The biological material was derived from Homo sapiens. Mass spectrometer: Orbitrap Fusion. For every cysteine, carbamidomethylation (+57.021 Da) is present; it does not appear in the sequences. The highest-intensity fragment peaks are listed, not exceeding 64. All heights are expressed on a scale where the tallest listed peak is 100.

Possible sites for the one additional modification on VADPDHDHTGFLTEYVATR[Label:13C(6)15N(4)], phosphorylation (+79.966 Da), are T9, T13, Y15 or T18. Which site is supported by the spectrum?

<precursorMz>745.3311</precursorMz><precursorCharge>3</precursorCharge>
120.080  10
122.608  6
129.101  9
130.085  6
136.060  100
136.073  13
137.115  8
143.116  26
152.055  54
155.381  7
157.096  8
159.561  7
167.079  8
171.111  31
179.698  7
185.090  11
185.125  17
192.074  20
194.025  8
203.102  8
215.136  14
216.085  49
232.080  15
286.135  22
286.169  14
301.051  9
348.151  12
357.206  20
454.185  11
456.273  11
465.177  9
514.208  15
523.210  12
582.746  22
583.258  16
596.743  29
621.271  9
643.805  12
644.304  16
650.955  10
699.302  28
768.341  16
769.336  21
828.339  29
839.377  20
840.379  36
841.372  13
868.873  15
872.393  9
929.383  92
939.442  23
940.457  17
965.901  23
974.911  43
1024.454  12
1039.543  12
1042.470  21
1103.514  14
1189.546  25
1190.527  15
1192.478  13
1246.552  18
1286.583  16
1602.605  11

The peptide is VADPDHDHTGFLTEY[Phospho]VATR[Label:13C(6)15N(4)], with the modification on Y15. ion(s): y5 at 699.302, b14^2 at 768.341 and y6 at 828.339 | fits: Y15 | does not fit: T13. Modification at Y15 explains y2 at 286.169, y3 at 357.206 and y4 at 456.273; modification at T18 does not. b11^2 at 596.743, y6 at 828.339 and y7 at 929.383 can be explained by Y15 but not by T9.

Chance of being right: 0.99
Matched peaks: 120.080 imm. F; 136.073 imm. Y; 143.116 a2; 171.111 b2; 185.125 y1; 215.136 internal-LT; 286.135 b3; 286.169 y2; 357.206 y3; 456.273 y4; 514.208 b10-H2O^2; 523.210 b10^2; 596.743 b11^2; 699.302 y5; 768.341 b14^2; 828.339 y6; 868.873 y14^2; 929.383 y7; 965.901 b17-H2O^2; 974.911 b17^2; 1024.454 y8-H2O; 1042.470 y8; 1189.546 y9; 1192.478 b11; 1246.552 y10